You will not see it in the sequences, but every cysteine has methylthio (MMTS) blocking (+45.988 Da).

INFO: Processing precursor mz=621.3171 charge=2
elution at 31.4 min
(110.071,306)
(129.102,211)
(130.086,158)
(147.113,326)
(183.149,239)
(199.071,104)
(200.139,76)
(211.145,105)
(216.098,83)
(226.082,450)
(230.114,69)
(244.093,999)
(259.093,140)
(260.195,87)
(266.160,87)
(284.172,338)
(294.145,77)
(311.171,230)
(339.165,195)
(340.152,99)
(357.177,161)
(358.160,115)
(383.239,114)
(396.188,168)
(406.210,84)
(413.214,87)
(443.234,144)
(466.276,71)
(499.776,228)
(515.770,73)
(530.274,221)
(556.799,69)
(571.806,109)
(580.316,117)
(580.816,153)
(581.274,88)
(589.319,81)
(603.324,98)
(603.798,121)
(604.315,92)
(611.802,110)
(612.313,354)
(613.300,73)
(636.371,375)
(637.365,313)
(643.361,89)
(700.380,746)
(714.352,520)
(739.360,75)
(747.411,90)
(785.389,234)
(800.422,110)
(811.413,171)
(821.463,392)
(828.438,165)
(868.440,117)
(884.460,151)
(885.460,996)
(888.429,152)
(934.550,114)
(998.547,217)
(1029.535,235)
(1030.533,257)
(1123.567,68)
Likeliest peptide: ENLGQGIM[+15.9949]VHK, confident, 99%
Modifications: oxidation on M8; Elemental formula: C52H88N16O17S; Mass error: -3.0 ppm; Source protein: Epoxide hydrolase 1 (Ephx1, P07687); Protein positions: 376-386; Observed mass: 1240.620 Da
Peak identities: 110.071 imm(H); 129.102 y1-H2O; 130.086 y1-NH3; 147.113 y1; 216.098 a2; 226.082 b2-H2O; 244.093 b2; 266.160 y2-H2O; 284.172 y2; 339.165 b3-H2O; 340.152 b3-NH3; 357.177 b3; 383.239 y3; 396.188 b4-H2O; 406.210 y7-NH3++; 413.214 int. NLGQ; 443.234 y8++; 466.276 y4-CH4SO; 499.776 y9++; 530.274 y4; 556.799 y10++; 589.319 parent-CH4SO++; 612.313 parent-H2O++; 643.361 y5; 700.380 y6; 811.413 y7-NH3; 821.463 y8-CH4SO; 828.438 y7; 868.440 y8-NH3; 885.460 y8; 934.550 y9-CH4SO; 998.547 y9

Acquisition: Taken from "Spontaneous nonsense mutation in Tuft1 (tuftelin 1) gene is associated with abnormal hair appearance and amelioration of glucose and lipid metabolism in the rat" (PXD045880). Species of origin: Rattus norvegicus. The sample: strain: BXH6 recombinant inbred; material: liver; genotype: wild type. Peptides were generated by digestion with trypsin. The instrument was Orbitrap Exploris 480, and the fragmentation method was HCD.